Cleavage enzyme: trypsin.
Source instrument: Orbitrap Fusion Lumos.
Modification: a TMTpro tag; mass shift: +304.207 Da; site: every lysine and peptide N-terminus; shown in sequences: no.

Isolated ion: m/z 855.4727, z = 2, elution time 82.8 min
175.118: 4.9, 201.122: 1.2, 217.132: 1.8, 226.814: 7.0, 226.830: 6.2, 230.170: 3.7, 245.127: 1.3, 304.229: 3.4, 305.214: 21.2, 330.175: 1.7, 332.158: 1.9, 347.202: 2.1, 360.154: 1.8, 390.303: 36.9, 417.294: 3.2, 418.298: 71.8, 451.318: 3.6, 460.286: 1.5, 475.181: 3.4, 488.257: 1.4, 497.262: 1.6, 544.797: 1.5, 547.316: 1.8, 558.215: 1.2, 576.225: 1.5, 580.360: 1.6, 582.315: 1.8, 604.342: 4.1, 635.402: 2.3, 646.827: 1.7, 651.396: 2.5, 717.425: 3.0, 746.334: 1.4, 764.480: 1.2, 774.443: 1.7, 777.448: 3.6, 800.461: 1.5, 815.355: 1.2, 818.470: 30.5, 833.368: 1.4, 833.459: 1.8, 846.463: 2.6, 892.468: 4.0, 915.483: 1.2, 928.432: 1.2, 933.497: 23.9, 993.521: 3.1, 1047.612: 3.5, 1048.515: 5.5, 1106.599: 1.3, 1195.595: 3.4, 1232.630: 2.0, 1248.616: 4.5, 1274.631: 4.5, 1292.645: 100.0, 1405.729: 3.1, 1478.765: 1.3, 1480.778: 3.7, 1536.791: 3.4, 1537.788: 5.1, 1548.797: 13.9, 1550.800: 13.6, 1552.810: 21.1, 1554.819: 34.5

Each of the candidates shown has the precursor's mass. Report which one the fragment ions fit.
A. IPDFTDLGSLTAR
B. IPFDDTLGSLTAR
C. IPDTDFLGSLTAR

B: IPFDDTLGSLTAR.

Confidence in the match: 99%
Fragment annotation: 175.118 = y1 +R, 347.202 = y3 +TA, 460.286 = y4 +L, 547.316 = y5 +S, 604.342 = y6 +G, 717.425 = y7 +L, 818.470 = y8 +T, 933.497 = y9 +D, 1048.515 = y10 +D, 1195.595 = y11 +F, 1292.645 = y12 +P, 646.827 = y12++, 418.298 = b1 +I, 777.448 = b4 +PFD, 892.468 = b5 +D, 993.521 = b6 +T, 1106.599 = b7 +L, 330.175 = y3-NH3, 800.461 = y8-H2O, 915.483 = y9-H2O, 1274.631 = y12-H2O, 1232.630 = b9-H2O, 390.303 = a1, 846.463 = prec-H2O++, 201.122 = internal SL, 217.132 = internal PF-CO, 245.127 = internal PF, 360.154 = internal PFD, 475.181 = internal PFDD, 576.225 = internal PFDDT, 305.214 = intact tag